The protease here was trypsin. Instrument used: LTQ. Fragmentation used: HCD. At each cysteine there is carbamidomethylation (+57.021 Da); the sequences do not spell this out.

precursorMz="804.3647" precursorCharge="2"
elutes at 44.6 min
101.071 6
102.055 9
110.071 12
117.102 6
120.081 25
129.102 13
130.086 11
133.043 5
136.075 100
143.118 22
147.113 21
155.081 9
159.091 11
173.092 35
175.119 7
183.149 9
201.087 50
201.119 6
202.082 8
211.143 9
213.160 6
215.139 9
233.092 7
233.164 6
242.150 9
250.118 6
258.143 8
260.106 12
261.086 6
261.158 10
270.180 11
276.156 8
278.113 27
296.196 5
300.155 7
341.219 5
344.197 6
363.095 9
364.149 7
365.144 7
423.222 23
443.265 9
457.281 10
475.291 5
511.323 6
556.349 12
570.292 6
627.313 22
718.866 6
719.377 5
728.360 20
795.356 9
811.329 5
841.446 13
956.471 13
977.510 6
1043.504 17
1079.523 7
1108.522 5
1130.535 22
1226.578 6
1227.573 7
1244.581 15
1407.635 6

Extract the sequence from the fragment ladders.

The precursor sits at m/z 804.3647 with charge 2+, so the neutral mass is 1606.715 Da.

y series, reading in from the C-terminus, initial value water plus a proton (19.018):
y1 147.113: +128.095 = K
y2 276.156: +129.043 = E
y3 423.222: +147.066 = F
y4 570.292: +147.070 = F
y5 627.313: +57.021 = G
y6 728.360: +101.047 = T
y7 841.446: +113.086 = L/I
y8 956.471: +115.025 = D
y9 1043.504: +87.033 = S
y10 1130.535: +87.031 = S
y11 1244.581: +114.046 = N
y12 1407.635: +163.054 = Y
Delta mass, final y ion to intact peptide (MH+): 200.09 = maybe A + E; order not shown

Series: b; read from: N-terminus; start: a proton (1.007):
b2 201.087: +200.080 = maybe A + E; order not shown
b3 364.149: +163.062 = Y

What the steps support is [gap 200.080]YNSSDLTGFFEK; they leave the rest open. Read L as L or I.

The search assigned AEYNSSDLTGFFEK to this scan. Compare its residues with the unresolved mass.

- AE: calculated 200.080, observed 200.080
Peptide mass: 1606.715 Da (calculated).

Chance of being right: 99%
Fragment matches:
E immonium	102.055
F immonium	120.081
y1-H2O	129.102
y1-NH3	130.086
Y immonium	136.075
y1	147.113
a2	173.092
b2	201.087
internal-NS	202.082
internal-LT	215.139
internal-YN-CO	250.118
y2-H2O	258.143
y2	276.156
internal-YN	278.113
b3	364.149
internal-YNS	365.144
y3	423.222
y4	570.292
y5	627.313
y6	728.360
precursor-H2O²⁺	795.356
y7	841.446
y8	956.471
y9	1043.504
y10	1130.535
y11-H2O	1226.578
y11-H2O M+1	1227.573
y11	1244.581
y12	1407.635